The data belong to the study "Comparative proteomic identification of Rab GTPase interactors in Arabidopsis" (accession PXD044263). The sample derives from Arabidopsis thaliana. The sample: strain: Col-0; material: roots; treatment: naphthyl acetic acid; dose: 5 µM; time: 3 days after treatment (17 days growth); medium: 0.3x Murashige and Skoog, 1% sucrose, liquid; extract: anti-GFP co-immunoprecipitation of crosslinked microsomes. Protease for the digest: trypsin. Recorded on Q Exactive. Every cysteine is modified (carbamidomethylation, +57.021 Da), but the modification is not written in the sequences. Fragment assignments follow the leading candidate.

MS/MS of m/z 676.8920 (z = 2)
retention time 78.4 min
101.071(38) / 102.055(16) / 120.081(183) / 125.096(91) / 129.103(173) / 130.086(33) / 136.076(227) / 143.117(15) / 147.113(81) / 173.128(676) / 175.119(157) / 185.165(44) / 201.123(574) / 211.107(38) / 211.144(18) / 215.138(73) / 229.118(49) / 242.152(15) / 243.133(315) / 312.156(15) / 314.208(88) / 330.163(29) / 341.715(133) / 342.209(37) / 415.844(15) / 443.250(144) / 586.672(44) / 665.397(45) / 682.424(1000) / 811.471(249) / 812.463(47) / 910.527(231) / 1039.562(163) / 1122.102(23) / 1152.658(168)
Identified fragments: [(175.119, "y1"), (682.424, "y6"), (341.715, "y6++"), (811.471, "y7"), (910.527, "y8"), (1152.658, "y10"), (201.123, "b2"), (314.208, "b3"), (443.250, "b4"), (665.397, "y6-NH3"), (173.128, "a2"), (211.107, "internal EV-H2O"), (215.138, "internal IE-CO"), (229.118, "internal EV"), (243.133, "internal IE"), (102.055, "imm(E)")]
ID: TVIEVEPPSLLR, very strong, 99%
Modifications: none
Formula: C61H105N15O19
Theoretical neutral mass: 1351.7711 Da
Intensity explained: 75%
Bonds covered: 6 of 11
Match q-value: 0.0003
Observed mass: 1351.769 Da
Order not fixed by the main ion series: T1-V2, P7-L11